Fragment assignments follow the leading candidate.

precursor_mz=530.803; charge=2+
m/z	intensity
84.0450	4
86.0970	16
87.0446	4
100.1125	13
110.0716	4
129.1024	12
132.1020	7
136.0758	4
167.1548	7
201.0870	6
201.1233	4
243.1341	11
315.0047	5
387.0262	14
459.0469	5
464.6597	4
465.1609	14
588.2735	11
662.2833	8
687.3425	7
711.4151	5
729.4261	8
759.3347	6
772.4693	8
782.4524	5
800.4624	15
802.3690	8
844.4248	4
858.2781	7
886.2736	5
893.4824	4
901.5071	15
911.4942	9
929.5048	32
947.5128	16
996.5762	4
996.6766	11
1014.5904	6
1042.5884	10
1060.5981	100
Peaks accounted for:
| m/z | ion |
|---|---|
| 132.1020 | y1 |
| 729.4261 | b6 |
| 800.4624 | b7 |
| 929.5048 | b8 |
| 243.1341 | y2-H2O |
| 711.4151 | b6-H2O |
| 782.4524 | b7-H2O |
| 911.4942 | b8-H2O |
| 772.4693 | a7 |
| 901.5071 | a8 |
| 1060.5981 | parent |
| 84.0450 | E-H2O immonium |
| 86.0970 | L/I immonium |
Shortlist:
1. TRLKTEAEI	0.90
Mods: none; Intensity explained: 53%; Bond coverage: 3 of 8; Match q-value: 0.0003; Protein's organism: Homo sapiens; Stretches of unproven order: T1-E6

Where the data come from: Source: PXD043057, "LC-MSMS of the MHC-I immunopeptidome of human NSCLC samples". Sample from Homo sapiens. Experimental condition: material: lung tumor tissue; clinical group: non-small cell lung carcinoma; extract: MHC class I immunoprecipitation (W6/32), eluted peptides. Protease digestion: not performed. Acquired on orbitrap.